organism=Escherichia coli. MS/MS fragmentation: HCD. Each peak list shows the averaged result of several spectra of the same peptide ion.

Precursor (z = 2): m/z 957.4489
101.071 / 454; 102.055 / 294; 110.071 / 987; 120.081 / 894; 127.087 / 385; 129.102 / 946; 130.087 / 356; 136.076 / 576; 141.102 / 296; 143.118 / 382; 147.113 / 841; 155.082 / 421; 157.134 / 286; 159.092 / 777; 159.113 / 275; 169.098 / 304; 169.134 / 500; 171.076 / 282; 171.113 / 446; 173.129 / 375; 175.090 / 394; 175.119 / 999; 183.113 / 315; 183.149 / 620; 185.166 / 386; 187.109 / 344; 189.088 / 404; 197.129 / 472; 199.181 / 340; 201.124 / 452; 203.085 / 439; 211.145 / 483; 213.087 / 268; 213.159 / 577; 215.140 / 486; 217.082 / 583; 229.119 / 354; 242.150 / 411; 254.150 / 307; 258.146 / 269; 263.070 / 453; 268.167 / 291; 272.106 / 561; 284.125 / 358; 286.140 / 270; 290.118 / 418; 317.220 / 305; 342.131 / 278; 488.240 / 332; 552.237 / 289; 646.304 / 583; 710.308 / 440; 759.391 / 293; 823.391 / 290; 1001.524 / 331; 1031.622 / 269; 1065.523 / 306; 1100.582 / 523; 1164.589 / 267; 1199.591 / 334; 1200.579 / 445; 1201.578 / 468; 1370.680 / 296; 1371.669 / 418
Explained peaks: 102.055: immonium E, 129.102: y(1)-18, 130.087: y(1)-17, 147.113: y(1), 175.090: a(2), 203.085: b(2), 258.146: y(2)-18, 272.106: b(3)-18, 290.118: b(3), 488.240: y(4)-64, 552.237: y(4), 646.304: y(6)-64, 710.308: y(6), 759.391: y(7)-64, 823.391: y(7), 1001.524: y(9)-64, 1065.523: y(9), 1100.582: y(10)-64, 1164.589: y(10)
Possible identities:
- AMSVM[+15.9949]DVVELISAM[+15.9949]EEK (99%)
Mods: oxidation on M5 and oxidation on M14 | Backbone bonds with an ion: 8 of 16 | From protein: Large ribosomal subunit protein bL12 (rplL, P0A7K2) | Taxon: Escherichia coli | Order not shown by the fragments: A1-M2, V4-V7, E9-L10, S12-A13, M14-E16